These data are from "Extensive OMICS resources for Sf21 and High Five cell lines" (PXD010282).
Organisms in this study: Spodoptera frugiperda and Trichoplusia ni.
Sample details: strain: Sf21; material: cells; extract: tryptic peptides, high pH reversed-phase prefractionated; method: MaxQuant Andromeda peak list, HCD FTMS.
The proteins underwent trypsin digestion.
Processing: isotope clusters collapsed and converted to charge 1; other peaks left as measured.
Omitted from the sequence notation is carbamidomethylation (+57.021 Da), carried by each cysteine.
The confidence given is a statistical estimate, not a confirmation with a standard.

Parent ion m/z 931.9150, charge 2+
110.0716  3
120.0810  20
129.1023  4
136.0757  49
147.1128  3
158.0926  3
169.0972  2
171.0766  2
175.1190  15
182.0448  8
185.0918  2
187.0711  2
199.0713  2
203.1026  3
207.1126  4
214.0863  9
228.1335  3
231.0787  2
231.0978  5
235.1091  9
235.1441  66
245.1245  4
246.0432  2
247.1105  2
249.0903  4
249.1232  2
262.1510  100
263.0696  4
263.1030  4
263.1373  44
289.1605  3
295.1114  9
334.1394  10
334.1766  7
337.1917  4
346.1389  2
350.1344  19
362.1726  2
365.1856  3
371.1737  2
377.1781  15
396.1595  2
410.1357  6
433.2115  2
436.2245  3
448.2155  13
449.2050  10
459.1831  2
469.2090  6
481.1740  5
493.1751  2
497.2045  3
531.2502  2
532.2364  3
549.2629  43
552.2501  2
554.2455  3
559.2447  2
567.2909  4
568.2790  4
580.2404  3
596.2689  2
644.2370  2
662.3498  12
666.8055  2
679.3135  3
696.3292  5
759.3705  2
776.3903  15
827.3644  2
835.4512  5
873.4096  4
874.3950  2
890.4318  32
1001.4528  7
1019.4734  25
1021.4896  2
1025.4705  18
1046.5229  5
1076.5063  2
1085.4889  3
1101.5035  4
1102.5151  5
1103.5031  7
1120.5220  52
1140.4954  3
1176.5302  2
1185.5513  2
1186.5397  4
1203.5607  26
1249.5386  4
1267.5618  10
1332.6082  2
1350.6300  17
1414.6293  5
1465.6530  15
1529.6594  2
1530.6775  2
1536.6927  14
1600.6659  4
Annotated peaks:
120.0810  F immonium
136.0757  Y immonium
158.0926  y1-NH3
175.1190  y1
187.0711  int. AD
203.1026  int. TE-CO
207.1126  int. YA-CO
228.1335  int. NI
231.0787  int. M(+15.99)T-H2O
231.0978  int. TE
235.1091  int. YA
235.1441  a2
249.0903  int. M(+15.99)T
262.1510  y2
263.1030  int. DF
263.1373  b2
295.1114  int. FM(+15.99)
334.1394  int. ADF
334.1766  b3
350.1344  int. YAD
377.1781  y3
396.1595  int. FM(+15.99)T
410.1357  int. DFM(+15.99)
448.2155  y4
449.2050  b4
459.1831  int. TENN
481.1740  int. ADFM(+15.99)
497.2045  int. YADF
531.2502  y5-H2O
532.2364  y5-NH3
549.2629  y5
552.2501  y10-NH3(2+)
568.2790  a5
596.2689  b5
662.3498  y6
679.3135  b6-CH4SO
759.3705  y7-NH3
776.3903  y7
873.4096  y8-NH3
890.4318  y8
1019.4734  y9
1102.5151  y10-H2O
1103.5031  y10-NH3
1120.5220  y10
1203.5607  y11-CH4SO
1249.5386  y11-H2O
1267.5618  y11
1350.6300  y12-CH4SO
1414.6293  y12
1465.6530  y13-CH4SO
1529.6594  y13
1536.6927  y14-CH4SO
ID: VYADFM(+15.99)TENNITADSR
Estimated confidence: confident
Mods: oxidation on M6
Elemental formula: C78H119N21O30S
Monoisotopic mass: 1861.8152 Da
Matched intensity: 82%
Bond coverage: 14 of 15
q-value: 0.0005
Neutral mass: 1861.815 Da
Order taken from the database: V1-Y2